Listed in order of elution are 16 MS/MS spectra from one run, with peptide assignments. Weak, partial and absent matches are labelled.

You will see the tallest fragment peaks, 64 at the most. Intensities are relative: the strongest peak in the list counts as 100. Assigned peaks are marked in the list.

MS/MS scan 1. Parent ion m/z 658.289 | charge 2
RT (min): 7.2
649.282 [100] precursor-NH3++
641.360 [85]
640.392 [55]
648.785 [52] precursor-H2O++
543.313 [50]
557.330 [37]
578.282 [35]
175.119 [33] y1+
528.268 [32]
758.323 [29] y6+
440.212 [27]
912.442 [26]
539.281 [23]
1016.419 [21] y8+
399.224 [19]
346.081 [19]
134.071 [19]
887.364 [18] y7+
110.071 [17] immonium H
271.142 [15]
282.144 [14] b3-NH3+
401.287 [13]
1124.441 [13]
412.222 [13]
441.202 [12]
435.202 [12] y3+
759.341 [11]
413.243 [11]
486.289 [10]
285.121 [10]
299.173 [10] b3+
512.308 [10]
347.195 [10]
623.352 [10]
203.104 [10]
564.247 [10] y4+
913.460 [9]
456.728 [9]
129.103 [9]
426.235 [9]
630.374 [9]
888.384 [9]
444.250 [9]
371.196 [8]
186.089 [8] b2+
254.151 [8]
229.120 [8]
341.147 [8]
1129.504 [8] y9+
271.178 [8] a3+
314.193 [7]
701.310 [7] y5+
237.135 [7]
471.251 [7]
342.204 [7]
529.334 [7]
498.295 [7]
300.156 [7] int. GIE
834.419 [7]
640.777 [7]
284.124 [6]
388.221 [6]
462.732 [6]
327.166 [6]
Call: QGIEEGHEMER as its M+1 isotope, 90%
Measured neutral mass: 1314.563 Da (M+1 peak)
Order not fixed by the main ion series: Q1-G2, M9-E10

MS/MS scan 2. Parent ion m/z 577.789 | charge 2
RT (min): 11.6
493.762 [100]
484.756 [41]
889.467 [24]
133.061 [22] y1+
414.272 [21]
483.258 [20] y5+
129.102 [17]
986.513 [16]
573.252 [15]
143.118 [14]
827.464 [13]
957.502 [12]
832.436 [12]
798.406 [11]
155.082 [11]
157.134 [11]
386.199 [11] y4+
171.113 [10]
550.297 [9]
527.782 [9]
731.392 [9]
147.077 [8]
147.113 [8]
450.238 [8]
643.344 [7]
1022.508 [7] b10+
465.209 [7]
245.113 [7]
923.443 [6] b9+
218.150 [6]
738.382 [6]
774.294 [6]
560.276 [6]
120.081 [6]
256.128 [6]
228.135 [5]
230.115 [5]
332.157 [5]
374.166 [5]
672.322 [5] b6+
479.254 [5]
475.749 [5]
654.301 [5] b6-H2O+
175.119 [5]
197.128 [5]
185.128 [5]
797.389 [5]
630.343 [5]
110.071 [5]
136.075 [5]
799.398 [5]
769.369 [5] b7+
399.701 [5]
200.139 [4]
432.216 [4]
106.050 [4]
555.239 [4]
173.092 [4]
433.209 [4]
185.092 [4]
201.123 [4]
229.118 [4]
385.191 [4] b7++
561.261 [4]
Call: EKGDELPPGVN, 45%
Measured neutral mass: 1153.563 Da

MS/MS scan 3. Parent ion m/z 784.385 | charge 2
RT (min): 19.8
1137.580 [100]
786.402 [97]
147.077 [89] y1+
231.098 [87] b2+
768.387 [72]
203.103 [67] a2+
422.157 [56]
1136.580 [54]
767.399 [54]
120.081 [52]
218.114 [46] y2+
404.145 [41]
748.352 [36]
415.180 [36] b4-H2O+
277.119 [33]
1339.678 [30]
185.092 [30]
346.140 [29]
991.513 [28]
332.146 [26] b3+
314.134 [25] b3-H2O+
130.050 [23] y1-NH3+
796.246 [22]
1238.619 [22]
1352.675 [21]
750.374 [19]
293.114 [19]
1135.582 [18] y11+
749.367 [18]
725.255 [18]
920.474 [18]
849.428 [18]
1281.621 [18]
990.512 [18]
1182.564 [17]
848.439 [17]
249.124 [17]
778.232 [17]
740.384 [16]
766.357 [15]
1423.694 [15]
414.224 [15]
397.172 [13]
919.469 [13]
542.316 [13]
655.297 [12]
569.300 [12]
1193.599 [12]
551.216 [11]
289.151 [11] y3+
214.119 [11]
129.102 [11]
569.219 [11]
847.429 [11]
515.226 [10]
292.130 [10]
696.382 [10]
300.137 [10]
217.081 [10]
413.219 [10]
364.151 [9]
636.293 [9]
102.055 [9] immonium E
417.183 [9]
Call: TETTPDDIHGIVAAQ, 80%
Measured neutral mass: 1566.755 Da

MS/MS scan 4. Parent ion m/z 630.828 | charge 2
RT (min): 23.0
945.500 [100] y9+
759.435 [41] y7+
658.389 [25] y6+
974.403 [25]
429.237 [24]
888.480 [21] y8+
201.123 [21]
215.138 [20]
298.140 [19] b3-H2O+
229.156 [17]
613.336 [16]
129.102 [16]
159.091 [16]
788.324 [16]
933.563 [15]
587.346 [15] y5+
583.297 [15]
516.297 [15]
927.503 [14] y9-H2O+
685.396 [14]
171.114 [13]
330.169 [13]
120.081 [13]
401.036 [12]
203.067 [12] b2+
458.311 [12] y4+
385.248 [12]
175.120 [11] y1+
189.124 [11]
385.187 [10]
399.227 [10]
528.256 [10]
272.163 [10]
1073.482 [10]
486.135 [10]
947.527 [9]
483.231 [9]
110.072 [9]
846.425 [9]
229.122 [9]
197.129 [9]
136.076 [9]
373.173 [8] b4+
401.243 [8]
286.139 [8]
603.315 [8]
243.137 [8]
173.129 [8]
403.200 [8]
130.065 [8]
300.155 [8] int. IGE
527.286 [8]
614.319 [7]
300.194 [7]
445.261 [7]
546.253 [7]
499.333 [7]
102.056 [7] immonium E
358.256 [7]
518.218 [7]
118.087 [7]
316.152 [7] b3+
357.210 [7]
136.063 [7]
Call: DSIGETAELVAR, 99%
Measured neutral mass: 1259.641 Da
Specificity: one end was not made by the enzyme
Order not fixed by the main ion series: D1-S2, L9-A11

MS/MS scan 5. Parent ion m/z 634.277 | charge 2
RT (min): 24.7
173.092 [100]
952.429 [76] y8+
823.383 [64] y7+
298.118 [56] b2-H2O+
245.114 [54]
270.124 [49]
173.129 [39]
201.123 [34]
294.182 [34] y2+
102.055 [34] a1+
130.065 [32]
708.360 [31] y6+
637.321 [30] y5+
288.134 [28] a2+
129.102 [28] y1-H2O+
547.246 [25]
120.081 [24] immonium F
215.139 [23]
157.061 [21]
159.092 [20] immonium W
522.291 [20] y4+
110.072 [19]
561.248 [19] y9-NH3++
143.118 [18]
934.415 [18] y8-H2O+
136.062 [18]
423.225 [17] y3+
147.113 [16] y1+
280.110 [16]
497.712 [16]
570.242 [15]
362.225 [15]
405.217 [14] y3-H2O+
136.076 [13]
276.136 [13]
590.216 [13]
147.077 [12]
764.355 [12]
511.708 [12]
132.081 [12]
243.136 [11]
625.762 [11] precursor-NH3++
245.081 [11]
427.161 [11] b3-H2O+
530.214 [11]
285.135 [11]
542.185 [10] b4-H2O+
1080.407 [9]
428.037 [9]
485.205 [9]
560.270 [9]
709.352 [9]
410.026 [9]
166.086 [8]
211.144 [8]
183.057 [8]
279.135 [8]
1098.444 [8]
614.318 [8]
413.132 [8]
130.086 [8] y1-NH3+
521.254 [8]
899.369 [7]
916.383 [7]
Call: EWEDADVEFK, 99%
Measured neutral mass: 1266.539 Da
Specificity: one end was not made by the enzyme
Order not fixed by the main ion series: E1-W2

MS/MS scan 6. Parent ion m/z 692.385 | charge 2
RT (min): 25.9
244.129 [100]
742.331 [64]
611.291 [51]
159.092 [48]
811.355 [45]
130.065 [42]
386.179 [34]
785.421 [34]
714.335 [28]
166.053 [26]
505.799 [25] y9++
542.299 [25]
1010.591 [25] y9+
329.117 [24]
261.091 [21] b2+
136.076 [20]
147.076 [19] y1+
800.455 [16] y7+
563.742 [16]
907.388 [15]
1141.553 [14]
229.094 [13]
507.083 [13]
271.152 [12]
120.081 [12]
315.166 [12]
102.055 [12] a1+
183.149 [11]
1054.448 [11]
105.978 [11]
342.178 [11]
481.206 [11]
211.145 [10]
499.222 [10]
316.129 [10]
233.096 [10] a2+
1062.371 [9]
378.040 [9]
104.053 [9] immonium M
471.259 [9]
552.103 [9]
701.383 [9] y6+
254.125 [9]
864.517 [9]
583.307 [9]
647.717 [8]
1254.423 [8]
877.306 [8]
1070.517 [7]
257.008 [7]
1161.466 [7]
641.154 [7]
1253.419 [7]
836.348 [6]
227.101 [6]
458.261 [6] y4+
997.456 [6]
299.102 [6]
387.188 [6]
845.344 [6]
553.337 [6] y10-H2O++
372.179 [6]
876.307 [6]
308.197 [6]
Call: EMLPIVDKPTIQ, 75%
Measured neutral mass: 1382.755 Da

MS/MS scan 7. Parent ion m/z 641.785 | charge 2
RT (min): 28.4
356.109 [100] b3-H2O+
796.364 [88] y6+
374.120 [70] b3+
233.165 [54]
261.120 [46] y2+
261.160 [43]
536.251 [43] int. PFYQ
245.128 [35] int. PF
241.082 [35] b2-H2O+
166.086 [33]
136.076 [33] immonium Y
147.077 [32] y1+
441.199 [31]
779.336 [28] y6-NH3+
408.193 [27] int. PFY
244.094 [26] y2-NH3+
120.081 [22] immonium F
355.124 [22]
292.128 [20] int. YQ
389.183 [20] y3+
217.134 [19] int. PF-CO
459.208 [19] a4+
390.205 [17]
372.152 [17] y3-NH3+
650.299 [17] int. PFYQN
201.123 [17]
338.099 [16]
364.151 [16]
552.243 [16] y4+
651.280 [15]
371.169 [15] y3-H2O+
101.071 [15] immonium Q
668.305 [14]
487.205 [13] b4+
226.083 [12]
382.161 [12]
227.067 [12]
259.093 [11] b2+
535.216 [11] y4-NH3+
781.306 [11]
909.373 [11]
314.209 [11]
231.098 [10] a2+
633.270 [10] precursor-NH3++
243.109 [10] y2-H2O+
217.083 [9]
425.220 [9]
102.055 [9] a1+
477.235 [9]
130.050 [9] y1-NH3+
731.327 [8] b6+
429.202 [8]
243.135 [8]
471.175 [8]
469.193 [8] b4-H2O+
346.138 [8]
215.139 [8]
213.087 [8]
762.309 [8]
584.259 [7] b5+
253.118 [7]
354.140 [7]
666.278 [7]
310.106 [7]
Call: EEDIPFYQNQ, 99%
Measured neutral mass: 1281.555 Da
Specificity: one end was not made by the enzyme
Order not fixed by the main ion series: none

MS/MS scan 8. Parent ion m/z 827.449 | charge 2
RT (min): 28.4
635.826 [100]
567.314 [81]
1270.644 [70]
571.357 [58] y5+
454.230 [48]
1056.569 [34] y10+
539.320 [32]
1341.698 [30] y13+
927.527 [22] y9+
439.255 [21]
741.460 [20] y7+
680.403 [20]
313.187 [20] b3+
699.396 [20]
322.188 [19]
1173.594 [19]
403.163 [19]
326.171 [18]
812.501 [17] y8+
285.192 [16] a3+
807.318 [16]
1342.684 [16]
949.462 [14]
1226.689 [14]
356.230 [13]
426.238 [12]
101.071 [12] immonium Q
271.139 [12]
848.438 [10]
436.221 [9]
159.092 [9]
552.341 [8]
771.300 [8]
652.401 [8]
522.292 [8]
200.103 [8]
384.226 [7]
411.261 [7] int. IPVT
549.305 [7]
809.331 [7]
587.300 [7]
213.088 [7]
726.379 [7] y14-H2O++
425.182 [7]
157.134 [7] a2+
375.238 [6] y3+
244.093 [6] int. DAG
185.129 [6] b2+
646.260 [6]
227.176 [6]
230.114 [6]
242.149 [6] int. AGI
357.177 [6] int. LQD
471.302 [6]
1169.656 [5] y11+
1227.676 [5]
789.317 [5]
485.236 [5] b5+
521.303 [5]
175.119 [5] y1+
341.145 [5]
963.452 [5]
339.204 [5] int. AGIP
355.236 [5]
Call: ALQDGLEDAGIPVTVR, 99%
Measured neutral mass: 1652.883 Da
Specificity: one end was not made by the enzyme
Order not fixed by the main ion series: A1-L2, D4-G5, G10-I11, P12-V13, T14-V15

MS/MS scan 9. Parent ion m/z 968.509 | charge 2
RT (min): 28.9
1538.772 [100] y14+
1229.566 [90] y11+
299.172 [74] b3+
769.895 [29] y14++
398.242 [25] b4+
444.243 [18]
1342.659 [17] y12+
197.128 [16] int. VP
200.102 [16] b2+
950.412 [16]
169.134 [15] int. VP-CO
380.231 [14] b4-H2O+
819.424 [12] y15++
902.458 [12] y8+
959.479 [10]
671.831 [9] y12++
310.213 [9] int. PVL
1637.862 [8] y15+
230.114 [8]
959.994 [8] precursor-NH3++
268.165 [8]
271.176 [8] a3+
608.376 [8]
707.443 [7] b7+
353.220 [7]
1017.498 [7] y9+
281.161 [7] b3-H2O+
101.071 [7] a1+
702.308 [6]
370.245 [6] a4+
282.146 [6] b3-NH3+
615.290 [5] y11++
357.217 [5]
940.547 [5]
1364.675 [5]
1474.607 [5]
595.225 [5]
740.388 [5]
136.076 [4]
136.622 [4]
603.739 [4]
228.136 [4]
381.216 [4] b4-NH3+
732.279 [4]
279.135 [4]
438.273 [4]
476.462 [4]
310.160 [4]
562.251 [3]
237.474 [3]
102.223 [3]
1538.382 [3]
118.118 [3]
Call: QAVVPVLPDDTPETLADR, 90%
Measured neutral mass: 1935.003 Da
Specificity: one end was not made by the enzyme
Order not fixed by the main ion series: Q1-A2, P5-V6, P8-D9, T11-R18

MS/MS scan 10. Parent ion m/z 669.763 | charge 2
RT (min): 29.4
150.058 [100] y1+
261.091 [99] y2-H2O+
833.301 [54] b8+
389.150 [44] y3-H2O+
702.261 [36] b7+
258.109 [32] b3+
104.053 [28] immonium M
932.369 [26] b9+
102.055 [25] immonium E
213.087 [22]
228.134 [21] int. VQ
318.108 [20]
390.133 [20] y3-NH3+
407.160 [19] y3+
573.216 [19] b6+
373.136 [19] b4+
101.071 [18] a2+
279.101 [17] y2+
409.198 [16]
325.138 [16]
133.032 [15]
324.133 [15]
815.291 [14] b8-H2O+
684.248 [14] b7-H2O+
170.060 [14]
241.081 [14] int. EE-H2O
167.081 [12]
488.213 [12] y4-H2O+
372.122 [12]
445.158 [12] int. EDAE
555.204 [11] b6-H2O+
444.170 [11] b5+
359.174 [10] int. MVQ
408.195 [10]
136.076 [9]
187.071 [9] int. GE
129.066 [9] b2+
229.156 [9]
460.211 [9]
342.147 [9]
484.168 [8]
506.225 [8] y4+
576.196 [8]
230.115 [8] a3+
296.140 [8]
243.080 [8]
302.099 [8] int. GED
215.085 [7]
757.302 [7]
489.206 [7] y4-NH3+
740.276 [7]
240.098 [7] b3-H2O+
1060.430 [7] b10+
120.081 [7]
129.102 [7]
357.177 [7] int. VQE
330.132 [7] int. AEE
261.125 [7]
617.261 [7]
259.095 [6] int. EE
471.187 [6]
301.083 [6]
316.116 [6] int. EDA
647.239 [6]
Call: AGEDAEEMVQEM, 99%
Measured neutral mass: 1337.511 Da
Specificity: one end was not made by the enzyme
Order not fixed by the main ion series: A1-G2

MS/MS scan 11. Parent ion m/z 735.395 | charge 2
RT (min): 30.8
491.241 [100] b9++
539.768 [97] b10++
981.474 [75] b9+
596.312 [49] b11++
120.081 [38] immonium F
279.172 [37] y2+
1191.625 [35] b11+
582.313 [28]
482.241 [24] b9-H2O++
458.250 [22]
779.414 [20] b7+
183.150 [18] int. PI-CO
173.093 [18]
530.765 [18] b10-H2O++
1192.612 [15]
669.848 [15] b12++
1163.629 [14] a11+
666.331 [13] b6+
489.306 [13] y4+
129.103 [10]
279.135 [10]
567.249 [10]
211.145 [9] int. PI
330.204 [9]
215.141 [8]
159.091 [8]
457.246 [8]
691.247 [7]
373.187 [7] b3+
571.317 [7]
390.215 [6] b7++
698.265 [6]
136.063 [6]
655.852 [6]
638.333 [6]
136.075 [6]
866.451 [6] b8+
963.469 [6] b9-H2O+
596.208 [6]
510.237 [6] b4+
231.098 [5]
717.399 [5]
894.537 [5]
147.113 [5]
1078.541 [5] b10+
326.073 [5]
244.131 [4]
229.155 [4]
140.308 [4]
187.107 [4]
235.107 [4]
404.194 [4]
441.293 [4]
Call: RSEHGVISDPIFL, 99%
Measured neutral mass: 1468.775 Da
Specificity: one end was not made by the enzyme
Order not fixed by the main ion series: R1-E3, G5-V6

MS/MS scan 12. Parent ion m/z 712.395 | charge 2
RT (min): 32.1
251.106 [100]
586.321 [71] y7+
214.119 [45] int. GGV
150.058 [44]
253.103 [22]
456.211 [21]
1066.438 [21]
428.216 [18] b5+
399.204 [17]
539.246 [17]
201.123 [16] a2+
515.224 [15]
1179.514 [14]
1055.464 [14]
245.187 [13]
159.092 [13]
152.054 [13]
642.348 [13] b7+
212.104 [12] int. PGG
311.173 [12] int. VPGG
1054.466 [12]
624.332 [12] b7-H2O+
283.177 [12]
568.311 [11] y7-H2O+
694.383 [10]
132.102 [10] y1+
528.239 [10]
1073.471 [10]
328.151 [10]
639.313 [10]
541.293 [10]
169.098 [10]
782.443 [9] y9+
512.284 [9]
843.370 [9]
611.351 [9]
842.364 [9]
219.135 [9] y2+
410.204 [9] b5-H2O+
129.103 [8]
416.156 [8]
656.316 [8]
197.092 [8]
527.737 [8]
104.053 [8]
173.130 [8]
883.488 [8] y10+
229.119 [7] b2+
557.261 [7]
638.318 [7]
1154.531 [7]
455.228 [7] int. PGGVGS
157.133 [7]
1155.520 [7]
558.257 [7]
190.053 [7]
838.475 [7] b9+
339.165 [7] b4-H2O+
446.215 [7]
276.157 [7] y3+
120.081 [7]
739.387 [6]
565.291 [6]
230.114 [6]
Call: EVAGAITPVPGGVGSL, 99%
Measured neutral mass: 1422.775 Da
Specificity: one end was not made by the enzyme
Order not fixed by the main ion series: E1-V2, A3-A5, P8-V9, P10-V13

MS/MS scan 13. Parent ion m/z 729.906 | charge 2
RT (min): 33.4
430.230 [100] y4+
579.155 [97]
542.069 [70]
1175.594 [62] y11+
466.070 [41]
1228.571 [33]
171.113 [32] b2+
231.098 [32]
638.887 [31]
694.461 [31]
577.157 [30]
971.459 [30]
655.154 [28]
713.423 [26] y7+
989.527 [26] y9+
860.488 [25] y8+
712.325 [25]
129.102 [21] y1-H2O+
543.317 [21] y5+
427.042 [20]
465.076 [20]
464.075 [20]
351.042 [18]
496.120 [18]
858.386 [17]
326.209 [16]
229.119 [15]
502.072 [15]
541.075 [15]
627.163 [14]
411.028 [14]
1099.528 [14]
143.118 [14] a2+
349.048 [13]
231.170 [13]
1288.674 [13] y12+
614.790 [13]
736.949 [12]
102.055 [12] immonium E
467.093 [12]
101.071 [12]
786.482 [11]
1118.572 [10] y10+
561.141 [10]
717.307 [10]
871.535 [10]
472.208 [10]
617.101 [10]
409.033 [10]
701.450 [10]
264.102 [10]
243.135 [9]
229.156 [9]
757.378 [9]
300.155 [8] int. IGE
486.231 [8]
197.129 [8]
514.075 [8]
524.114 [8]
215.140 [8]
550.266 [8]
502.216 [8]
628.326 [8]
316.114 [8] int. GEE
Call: VAIGEEFGLLPGEK, 90%
Measured neutral mass: 1457.797 Da
Order not fixed by the main ion series: V1-A2, G8-L9, P11-K14

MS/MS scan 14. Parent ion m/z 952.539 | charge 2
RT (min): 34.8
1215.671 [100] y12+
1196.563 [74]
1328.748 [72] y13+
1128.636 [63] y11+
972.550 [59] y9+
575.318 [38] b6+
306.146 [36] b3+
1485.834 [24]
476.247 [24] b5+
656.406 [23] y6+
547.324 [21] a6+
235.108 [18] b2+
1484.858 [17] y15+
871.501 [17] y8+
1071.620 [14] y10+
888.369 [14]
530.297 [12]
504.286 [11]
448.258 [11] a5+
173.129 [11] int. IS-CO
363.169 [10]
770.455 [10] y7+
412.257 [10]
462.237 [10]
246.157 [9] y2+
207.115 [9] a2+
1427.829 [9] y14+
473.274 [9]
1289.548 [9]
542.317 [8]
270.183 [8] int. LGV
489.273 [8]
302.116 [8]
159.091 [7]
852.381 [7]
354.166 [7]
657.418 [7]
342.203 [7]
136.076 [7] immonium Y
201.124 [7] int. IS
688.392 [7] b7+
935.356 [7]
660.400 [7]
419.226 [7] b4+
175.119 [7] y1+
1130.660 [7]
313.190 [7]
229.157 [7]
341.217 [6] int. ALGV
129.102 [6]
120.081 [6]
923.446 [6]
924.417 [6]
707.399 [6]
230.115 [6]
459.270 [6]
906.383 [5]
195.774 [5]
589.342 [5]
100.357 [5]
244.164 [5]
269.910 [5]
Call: AYALGVISGVTTNPSLIAR as its M+1 isotope, 99%
Measured neutral mass: 1903.063 Da (M+1 peak)
Order not fixed by the main ion series: A1-Y2, P14-I17

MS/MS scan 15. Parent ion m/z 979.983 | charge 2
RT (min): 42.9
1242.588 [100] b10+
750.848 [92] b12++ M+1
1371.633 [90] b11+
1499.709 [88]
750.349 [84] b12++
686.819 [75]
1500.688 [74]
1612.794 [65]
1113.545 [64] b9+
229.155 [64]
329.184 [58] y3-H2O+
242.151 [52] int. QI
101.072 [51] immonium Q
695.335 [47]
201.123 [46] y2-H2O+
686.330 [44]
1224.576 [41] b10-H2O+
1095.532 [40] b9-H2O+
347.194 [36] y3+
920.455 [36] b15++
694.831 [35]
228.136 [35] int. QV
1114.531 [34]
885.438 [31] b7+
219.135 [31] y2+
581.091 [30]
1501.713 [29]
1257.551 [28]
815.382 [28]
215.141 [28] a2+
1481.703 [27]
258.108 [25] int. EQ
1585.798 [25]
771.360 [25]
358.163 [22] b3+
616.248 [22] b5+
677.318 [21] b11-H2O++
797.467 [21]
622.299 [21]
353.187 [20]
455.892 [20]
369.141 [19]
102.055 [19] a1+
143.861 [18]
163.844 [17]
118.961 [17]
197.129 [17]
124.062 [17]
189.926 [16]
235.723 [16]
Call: ELDEEIRDLEEQIQVT, 99%
Measured neutral mass: 1957.951 Da
Specificity: one end was not made by the enzyme
Order not fixed by the main ion series: E1-D3, I6-R7, D8-L9

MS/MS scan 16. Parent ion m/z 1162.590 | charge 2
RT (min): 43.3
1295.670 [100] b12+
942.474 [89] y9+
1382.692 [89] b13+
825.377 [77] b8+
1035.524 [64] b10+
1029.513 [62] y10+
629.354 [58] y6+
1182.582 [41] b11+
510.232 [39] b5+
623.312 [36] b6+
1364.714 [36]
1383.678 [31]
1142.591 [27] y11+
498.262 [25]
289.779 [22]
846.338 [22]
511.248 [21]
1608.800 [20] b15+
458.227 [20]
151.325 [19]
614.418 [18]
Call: SEHGVISDPIFLSPESPISEAL, 90%
Measured neutral mass: 2323.165 Da
Specificity: one end was not made by the enzyme
Order not fixed by the main ion series: S1-V5, S7-D8, P9-I10, P14-E15, P17-L22

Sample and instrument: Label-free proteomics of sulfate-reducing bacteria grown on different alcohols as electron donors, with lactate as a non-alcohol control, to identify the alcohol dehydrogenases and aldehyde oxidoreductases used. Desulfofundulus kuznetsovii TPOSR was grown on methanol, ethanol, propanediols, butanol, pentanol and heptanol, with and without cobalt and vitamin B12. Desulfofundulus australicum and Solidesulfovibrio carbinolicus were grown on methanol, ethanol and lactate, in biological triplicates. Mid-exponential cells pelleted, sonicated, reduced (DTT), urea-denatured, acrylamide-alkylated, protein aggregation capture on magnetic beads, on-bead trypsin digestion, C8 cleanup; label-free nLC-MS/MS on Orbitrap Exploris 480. Conditions of this sample: organism: Desulfofundulus kuznetsovii; strain: TPOSR; material: cells; genotype: wild type; treatment: electron donor: butanol; dose: 5 mM; medium: sulfate basal medium with cobalt and vitamin B12; time: mid-exponential phase; setting: 55 °C. Proteolysis: trypsin. Instrument: Orbitrap Exploris 480; fragmentation: HCD.